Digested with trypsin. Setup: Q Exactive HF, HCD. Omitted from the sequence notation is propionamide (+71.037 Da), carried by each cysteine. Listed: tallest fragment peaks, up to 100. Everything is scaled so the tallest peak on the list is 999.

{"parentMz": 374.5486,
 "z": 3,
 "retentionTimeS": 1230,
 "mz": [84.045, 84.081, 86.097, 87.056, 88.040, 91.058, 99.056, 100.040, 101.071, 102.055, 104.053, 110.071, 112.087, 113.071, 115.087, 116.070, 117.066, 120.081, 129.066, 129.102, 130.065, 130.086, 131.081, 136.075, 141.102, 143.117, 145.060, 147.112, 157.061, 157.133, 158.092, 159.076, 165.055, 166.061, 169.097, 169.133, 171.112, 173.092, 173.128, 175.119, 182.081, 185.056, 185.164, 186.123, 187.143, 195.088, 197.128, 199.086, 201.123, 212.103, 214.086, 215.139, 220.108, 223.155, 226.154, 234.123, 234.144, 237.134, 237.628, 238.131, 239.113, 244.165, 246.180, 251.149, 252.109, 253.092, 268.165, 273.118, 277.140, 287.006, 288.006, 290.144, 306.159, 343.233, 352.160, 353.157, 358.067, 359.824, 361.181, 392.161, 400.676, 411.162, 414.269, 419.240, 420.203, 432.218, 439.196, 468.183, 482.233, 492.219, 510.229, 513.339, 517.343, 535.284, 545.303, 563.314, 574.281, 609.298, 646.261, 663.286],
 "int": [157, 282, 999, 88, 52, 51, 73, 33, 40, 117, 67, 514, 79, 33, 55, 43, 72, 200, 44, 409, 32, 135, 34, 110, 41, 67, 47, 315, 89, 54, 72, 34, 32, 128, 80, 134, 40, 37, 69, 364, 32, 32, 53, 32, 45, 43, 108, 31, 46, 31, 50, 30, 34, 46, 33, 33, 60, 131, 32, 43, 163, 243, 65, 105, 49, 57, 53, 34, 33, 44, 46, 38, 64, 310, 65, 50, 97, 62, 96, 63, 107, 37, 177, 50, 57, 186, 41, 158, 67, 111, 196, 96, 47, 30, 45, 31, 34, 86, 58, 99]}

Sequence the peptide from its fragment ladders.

Precursor m/z 374.5486 at 3+ works out to 1120.624 Da neutral mass.

Reading from the C-terminal end, the y series starts at water plus a proton (19.018):
y1 147.112: +128.094 = K
y2 246.180: +99.068 = V
y3 343.233: +97.053 = P
y4 414.269: +71.036 = A
y5 513.339: +99.070 = V
How far from the last y ion to MH+? 608.29 = an unread stretch

b fragments, read from the N-terminus, starting with one proton (1.007):
b2 237.134: +236.127 = a gap, perhaps H + V
b3 352.160: +115.026 = D
b4 439.196: +87.036 = S
b5 510.229: +71.033 = A
b6 609.298: +99.069 = V

Partial sequence: <236.127>DSAVVAPVK.

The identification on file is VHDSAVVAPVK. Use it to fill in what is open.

236.127 = VH (calculated 236.127)
Whole peptide: calculated 1120.624 Da, measured 1120.624.

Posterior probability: 99%
Explained peaks: {"imm. K-NH3": 84.081, "imm. D": 88.040, "imm. H": 110.071, "y1-H2O": 129.102, "y1-NH3": 130.086, "y1": 147.112, "b2": 237.134, "y2": 246.180, "internal VAP": 268.165, "y3": 343.233, "b3": 352.160, "internal HDSA": 411.162, "y4": 414.269, "b4": 439.196, "a5": 482.233, "b5-H2O": 492.219, "b5": 510.229, "y5": 513.339, "b6": 609.298}